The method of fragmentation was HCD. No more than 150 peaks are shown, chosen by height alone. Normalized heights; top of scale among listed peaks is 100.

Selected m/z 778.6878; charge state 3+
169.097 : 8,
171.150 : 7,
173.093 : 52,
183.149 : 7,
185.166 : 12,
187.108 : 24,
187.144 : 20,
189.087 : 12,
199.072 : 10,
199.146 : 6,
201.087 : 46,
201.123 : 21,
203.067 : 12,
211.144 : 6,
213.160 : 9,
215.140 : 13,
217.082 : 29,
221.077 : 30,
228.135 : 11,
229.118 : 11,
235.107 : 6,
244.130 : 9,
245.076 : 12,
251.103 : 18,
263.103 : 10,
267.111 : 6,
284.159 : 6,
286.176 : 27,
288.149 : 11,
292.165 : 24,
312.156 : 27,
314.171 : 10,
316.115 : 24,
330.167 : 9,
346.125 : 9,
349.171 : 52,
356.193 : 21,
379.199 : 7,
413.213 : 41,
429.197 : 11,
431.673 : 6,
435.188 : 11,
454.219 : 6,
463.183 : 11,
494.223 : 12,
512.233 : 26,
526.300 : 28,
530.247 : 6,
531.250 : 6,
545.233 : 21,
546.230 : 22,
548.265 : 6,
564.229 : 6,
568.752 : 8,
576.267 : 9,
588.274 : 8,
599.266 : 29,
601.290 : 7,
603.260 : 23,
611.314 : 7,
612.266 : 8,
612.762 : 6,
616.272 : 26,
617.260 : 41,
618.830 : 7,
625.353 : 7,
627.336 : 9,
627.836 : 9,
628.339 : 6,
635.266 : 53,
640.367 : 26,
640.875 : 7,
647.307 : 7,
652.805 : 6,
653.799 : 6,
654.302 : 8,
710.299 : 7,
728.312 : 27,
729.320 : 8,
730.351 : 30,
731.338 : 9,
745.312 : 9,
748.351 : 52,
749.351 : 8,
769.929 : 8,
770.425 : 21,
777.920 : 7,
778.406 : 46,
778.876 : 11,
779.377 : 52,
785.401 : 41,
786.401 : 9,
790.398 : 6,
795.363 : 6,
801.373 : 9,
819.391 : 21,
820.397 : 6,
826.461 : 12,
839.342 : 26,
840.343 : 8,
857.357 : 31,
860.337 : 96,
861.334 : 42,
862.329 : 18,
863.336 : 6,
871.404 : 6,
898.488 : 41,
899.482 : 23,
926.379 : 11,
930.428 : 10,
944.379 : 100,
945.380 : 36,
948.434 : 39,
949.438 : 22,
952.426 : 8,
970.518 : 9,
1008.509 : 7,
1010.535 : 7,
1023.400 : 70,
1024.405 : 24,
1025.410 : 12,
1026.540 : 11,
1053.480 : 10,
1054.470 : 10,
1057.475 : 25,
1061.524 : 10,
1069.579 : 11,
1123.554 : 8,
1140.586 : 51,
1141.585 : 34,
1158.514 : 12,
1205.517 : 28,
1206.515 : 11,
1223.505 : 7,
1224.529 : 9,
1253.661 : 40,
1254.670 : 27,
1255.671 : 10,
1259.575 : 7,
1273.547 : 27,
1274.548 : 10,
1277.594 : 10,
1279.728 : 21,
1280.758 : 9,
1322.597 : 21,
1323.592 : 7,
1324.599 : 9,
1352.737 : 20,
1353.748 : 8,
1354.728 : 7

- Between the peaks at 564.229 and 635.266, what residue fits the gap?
  The spacing comes out at 71.037. That corresponds to alanine (A), residue mass 71.037.

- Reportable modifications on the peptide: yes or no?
  Modifications to report: none.

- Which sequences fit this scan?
  1. TAFDEAIAELDTLSEESYKDS (confident, 99%)

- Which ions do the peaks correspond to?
  y(8)+ (944.379) | b(6)+ (635.266) | b(7)+ (748.351) | y(3)+ (349.171) | b(2)+ (173.093) | b(6)-H2O+ (617.260) | b(9)+ (948.434) | y(8)+ isotope (945.380) | y(7)+ (857.357) | y(2)+ (221.077) | b(7)-H2O+ (730.351) | y(5)+ (599.266) | y(6)+ (728.312) | y(11)+ (1273.547) | int(LDT-H2O) (312.156) | y(7)-H2O+ (839.342) | y(4)+ (512.233) | y(9)+ (1057.475) | a(3)+ (292.165) | int(DEA) (316.115) | b(9)+ isotope (949.438) | b(5)-H2O+ (546.230) | b(8)+ (819.391) | y(2)-H2O+ (203.067) | y(10)+ (1158.514) | y(4)-H2O+ (494.223) | int(AFDE) (463.183) | int(DEAI) (429.197) | b(4)+ (435.188) | y(8)-H2O+ (926.379) | b(10)+ (1061.524) | b(12)+ (1277.594) | int(EAI) (314.171) | y(11)+ isotope (1274.548) | b(9)-H2O+ (930.428) | int(SEE) (346.125) | int(LDT) (330.167) | b(8)-H2O+ (801.373) | b(7)+ isotope (749.351) | y(7)-H2O+ isotope (840.343) | y(6)+ isotope (729.320) | b(12)-H2O+ (1259.575) | y(6)-H2O+ (710.299) | int(SYK) (379.199) | b(8)+ isotope (820.397) | b(5)+ (564.229)

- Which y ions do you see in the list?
  y2, y3, y4, y5, y6, y7, y8, y9, y10 and y11.

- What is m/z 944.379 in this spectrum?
  The annotation at m/z 944.379 is y(8)+, which stands for the last 8 residues (SEESYKDS), charge 1+.

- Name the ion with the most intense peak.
  mz=944.379; ion=y(8)+; description=the last 8 residues (SEESYKDS), charge 1+

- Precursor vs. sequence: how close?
  The computed m/z is 778.6884; the error is therefore -0.8 ppm.